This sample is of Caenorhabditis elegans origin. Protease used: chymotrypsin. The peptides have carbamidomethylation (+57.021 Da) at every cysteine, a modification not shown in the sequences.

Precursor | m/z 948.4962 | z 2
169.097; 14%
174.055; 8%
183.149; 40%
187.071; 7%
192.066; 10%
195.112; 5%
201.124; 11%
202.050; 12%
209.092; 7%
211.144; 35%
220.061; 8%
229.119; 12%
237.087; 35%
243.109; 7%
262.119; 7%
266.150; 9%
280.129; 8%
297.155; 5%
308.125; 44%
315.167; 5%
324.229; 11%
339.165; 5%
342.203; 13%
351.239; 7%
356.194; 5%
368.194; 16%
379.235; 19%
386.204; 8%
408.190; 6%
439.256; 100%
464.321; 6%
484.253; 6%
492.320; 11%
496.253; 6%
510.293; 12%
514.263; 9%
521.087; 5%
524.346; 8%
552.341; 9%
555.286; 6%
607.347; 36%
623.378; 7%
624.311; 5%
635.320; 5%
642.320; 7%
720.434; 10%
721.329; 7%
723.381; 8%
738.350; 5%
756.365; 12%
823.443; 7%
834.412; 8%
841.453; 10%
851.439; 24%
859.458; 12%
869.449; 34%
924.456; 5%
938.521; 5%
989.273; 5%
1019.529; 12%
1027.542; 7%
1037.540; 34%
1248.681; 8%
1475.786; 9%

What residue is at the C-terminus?
Tryptophan, symbol W.

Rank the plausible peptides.
EGKAQQNIPAPILDIAW[Dioxidation]
Assignment confidence: 0.90

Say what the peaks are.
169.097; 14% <unassigned>
174.055; 8% <unassigned>
183.149; 40% <unassigned>
187.071; 7% <b2>
192.066; 10% <unassigned>
195.112; 5% <unassigned>
201.124; 11% <unassigned>
202.050; 12% <unassigned>
209.092; 7% <unassigned>
211.144; 35% <unassigned>
220.061; 8% <unassigned>
229.119; 12% <unassigned>
237.087; 35% <y1>
243.109; 7% <unassigned>
262.119; 7% <unassigned>
266.150; 9% <internal PAP>
280.129; 8% <unassigned>
297.155; 5% <b3-18>
308.125; 44% <y2>
315.167; 5% <b3>
324.229; 11% <internal PIL>
339.165; 5% <unassigned>
342.203; 13% <internal ILD>
351.239; 7% <unassigned>
356.194; 5% <internal QNI>
368.194; 16% <b4-18>
379.235; 19% <internal IPAP>
386.204; 8% <b4>
408.190; 6% <unassigned>
439.256; 100% <internal PILD>
464.321; 6% <unassigned>
484.253; 6% <internal QQNI>
492.320; 11% <internal PAPIL>
496.253; 6% <b5-18>
510.293; 12% <unassigned>
514.263; 9% <b5>
521.087; 5% <unassigned>
524.346; 8% <unassigned>
552.341; 9% <internal PILDI>
555.286; 6% <unassigned>
607.347; 36% <internal PAPILD>
623.378; 7% <internal PILDIA>
624.311; 5% <b6-18>
635.320; 5% <unassigned>
642.320; 7% <b6>
720.434; 10% <unassigned>
721.329; 7% <unassigned>
723.381; 8% <unassigned>
738.350; 5% <b7-18>
756.365; 12% <b7>
823.443; 7% <unassigned>
834.412; 8% <unassigned>
841.453; 10% <y7-18>
851.439; 24% <b8-18>
859.458; 12% <y7>
869.449; 34% <b8>
924.456; 5% <unassigned>
938.521; 5% <unassigned>
989.273; 5% <unassigned>
1019.529; 12% <b10-18>
1027.542; 7% <y9>
1037.540; 34% <b10>
1248.681; 8% <unassigned>
1475.786; 9% <b14>

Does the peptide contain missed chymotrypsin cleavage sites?
1: after L13.

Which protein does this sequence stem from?
mRNA export factor rae-1 (rae-1, Q93454), residues 81 to 97.